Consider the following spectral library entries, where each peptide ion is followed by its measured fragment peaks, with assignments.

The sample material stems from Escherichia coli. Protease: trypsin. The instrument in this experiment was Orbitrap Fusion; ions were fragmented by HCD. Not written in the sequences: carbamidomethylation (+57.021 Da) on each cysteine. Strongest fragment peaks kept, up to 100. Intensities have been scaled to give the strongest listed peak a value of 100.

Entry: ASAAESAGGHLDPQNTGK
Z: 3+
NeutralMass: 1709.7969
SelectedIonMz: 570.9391
mzs: [141.066,143.081,147.112,159.076,167.081,168.076,169.060,173.092,175.119,185.092,186.087,188.103,198.087,201.087,204.134,212.103,215.113,216.098,230.113,232.140,244.092,272.124,272.171,273.155,283.103,300.130,301.150,305.182,311.171,322.187,329.182,333.188,341.145,345.224,359.156,395.119,402.198,412.146,412.181,419.224,434.235,480.220,505.269,506.761,530.304,551.257,552.255,560.262,560.763,561.265,561.766,562.292,564.298,573.335,590.303,597.797,601.341,633.321,638.289,640.296,641.311,641.813,642.315,644.333,696.828,697.330,697.831,702.388,705.833,706.334,706.836,709.359,723.340,725.343,733.345,741.351,741.853,742.355,749.320,759.361,767.333,776.870,777.371,777.873,816.430,820.388,821.390,838.371,872.445,909.404,927.399,929.514,952.443,953.447,954.452,1009.490,1010.479,1011.495,1012.478,1123.544]
intensities: [14,15,9,54,15,5,5,6,6,4,8,7,7,13,14,82,8,20,23,7,11,8,4,9,23,4,14,13,8,4,5,11,7,7,6,7,4,21,4,9,18,5,7,4,4,7,8,15,33,44,45,40,30,100,4,12,5,4,10,5,34,41,44,75,8,12,14,6,28,32,36,23,5,4,6,32,43,50,4,15,8,23,34,37,25,8,12,12,11,13,4,8,4,5,6,4,5,4,5,6]
assignment: ["b2-H2O",null,"y1","b2",null,null,null,null,null,null,"internal-AGG",null,"internal-SAG-H2O",null,"y2","b3-H2O",null,"internal-SAG","b3",null,null,"internal-AAE",null,"a4",null,null,"b4","y3",null,null,null,null,"internal-DPQ",null,"internal-SAAE",null,"y4-NH3",null,"b5-H2O","y4",null,null,null,null,null,null,null,null,null,null,null,null,null,null,null,"y12^2+",null,null,"b14-NH3^2+",null,"y13^2+","y13^2+ isotope","y13^2+ 2nd isotope","y6","y14-H2O^2+","y14-H2O^2+ isotope","y14-H2O^2+ 2nd isotope",null,"y14^2+","y14^2+ isotope","y14^2+ 2nd isotope",null,null,null,null,"y15^2+","y15^2+ isotope","y15^2+ 2nd isotope",null,"y7",null,"y16^2+","y16^2+ isotope","y16^2+ 2nd isotope",null,"y17^2+",null,null,"y8",null,null,null,"b11",null,null,null,null,null,null,"y11"]
How sure: 99%

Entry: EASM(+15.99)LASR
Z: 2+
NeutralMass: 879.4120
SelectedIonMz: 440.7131
mzs: [101.071,102.055,110.071,127.087,128.107,129.102,130.050,130.086,131.081,139.086,140.070,141.066,143.081,143.406,144.151,147.112,149.118,155.081,156.076,157.133,158.091,167.081,170.873,172.851,173.092,173.128,173.457,175.118,185.092,186.087,195.076,196.059,199.180,201.087,201.123,203.102,213.086,235.074,239.095,244.489,255.067,257.124,259.074,260.196,262.150,265.158,266.162,270.109,272.106,283.924,284.171,288.201,297.064,297.118,307.666,323.190,324.195,331.234,333.188,340.168,341.697,358.682,371.093,389.695,399.131,399.708,401.715,402.246,409.641,412.704,417.143,433.202,438.234,443.217,446.271,483.257,483.757,485.764,516.314,518.321,531.289,533.293,546.286,570.732,596.845,614.325,616.335,627.344,637.291,639.234,645.357,660.403,678.322,680.331,682.387,690.345,734.366,744.350,777.375,783.434]
intensities: [6,66,14,6,11,80,10,31,10,9,34,7,14,6,7,46,7,30,7,13,9,18,8,7,100,42,35,61,46,14,25,8,10,58,21,10,32,23,18,7,11,10,11,23,26,9,10,14,11,7,12,10,23,23,13,13,15,24,68,11,9,12,12,15,21,35,12,15,10,9,21,19,14,9,53,19,29,14,39,22,43,26,12,11,9,62,35,22,22,8,33,11,36,36,20,12,12,13,11,21]
assignment: [null,"a1",null,null,null,null,null,null,null,null,null,null,null,null,null,null,null,null,null,null,"y1-NH3",null,null,null,"a2",null,null,"y1",null,null,null,null,null,"b2",null,null,null,null,null,null,null,null,null,null,"y2",null,null,"b3-H2O",null,null,null,null,null,null,null,null,null,null,"y3",null,null,null,null,null,null,null,null,null,null,null,"b4-H2O",null,null,null,"y4",null,null,null,null,null,null,null,null,null,null,null,null,null,null,null,null,null,null,"y6",null,null,null,null,null,null]
How sure: 99%

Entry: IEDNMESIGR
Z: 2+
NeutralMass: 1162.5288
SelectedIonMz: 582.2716
mzs: [110.071,120.080,129.066,129.102,136.075,143.118,146.092,147.112,156.076,157.060,158.092,175.119,183.113,185.164,189.069,197.128,201.123,213.087,213.159,215.139,227.114,230.077,232.140,234.123,239.113,240.097,242.104,243.133,244.108,257.124,261.090,265.118,267.108,272.124,288.136,293.113,298.118,305.160,316.129,341.109,345.224,352.197,353.181,357.213,358.160,359.119,370.208,374.214,385.207,394.200,395.203,427.182,429.158,432.256,452.188,455.177,460.287,472.203,497.742,498.244,527.245,543.287,561.298,570.798,571.300,574.286,575.287,577.253,580.282,586.294,676.324,692.340,711.324,715.336,758.430,763.335,775.392,782.395,783.401,787.393,788.396,789.399,806.380,810.390,846.377,847.378,873.476,876.420,901.482,902.483,904.384,906.390,921.407,1032.436,1033.433,1034.434,1050.448,1052.455,1061.421,1062.421]
intensities: [7,9,5,8,11,4,5,5,16,6,4,25,5,7,7,5,10,6,5,99,8,6,37,4,12,17,6,70,4,12,12,4,7,13,15,5,7,5,7,6,11,6,4,8,14,5,5,10,6,8,17,4,4,41,5,5,6,5,7,7,6,4,46,27,28,6,6,7,4,40,14,24,6,8,5,7,11,4,4,18,22,40,23,9,9,12,7,5,4,12,9,8,100,7,10,11,35,36,6,8]
assignment: [null,null,null,null,null,null,null,null,null,null,"y1-NH3","y1","internal-SI-H2O",null,null,null,"internal-SI",null,null,"a2",null,"internal-DN","y2",null,null,null,null,"b2",null,null,"internal-ME",null,null,null,null,null,null,null,null,"internal-EDN-H2O","y3",null,null,null,"b3","internal-EDN",null,null,null,null,null,null,null,"y4",null,"b4-NH3",null,"b4",null,null,null,"y5-H2O","y5",null,null,null,null,null,null,null,null,"y6",null,null,null,null,null,null,null,null,null,null,"y7",null,null,null,null,null,null,null,"y8-NH3",null,"y8","y9-H2O",null,null,"y9",null,null,null]
How sure: 99%